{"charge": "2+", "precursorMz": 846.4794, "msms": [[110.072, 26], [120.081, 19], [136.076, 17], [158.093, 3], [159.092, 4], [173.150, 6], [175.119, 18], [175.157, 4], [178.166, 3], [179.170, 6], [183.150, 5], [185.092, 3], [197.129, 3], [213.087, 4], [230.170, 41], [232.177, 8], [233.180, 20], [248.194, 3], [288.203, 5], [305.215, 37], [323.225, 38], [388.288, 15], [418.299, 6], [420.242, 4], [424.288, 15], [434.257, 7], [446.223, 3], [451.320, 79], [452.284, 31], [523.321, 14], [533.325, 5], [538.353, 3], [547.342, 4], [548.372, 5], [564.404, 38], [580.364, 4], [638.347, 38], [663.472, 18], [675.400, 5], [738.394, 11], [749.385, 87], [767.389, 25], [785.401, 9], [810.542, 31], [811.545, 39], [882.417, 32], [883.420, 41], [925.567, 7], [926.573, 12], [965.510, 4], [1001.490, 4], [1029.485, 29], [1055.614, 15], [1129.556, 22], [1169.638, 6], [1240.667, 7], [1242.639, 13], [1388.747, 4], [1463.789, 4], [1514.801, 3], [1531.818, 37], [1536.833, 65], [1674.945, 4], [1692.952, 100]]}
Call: [+304.2071]-FADEN[+0.9840]FVLK[+304.2071]
Confidence: high, 99%
Could also be: -
Molecular formula: C67[13C]14H124N12[15N]4O22; Intensity explained: 44%; Cleavages seen: 8 of 8; Source protein: Peptidyl-prolyl cis-trans isomerase (PPIA, A0A9F2QTF1); Species: Python bivittatus; Neutral mass: 1690.944 Da
Identified fragments: b4-H2O (749.385); y1 (451.320); b3 (638.347); y2 (564.404); whole tag (305.215); b5 (882.417); b1 (452.284); y4 (810.542); b6 (1029.485); b4 (767.389); F immonium (120.081); y3 (663.472); a1 (424.288); b2 (523.321); y5 (925.567); y8 (1240.667); y7 (1169.638); a6 (1001.490)

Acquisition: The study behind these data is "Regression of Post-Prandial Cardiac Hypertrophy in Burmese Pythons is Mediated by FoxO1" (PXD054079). Species: Python bivittatus. The sample: material: heart ventricle tissue; mixed: pooled feeding timepoints (TMT multiplex). Proteins were digested with trypsin. MS instrument: Q Exactive HF-X. The software merged each recognised isotope cluster into one peak at charge 1.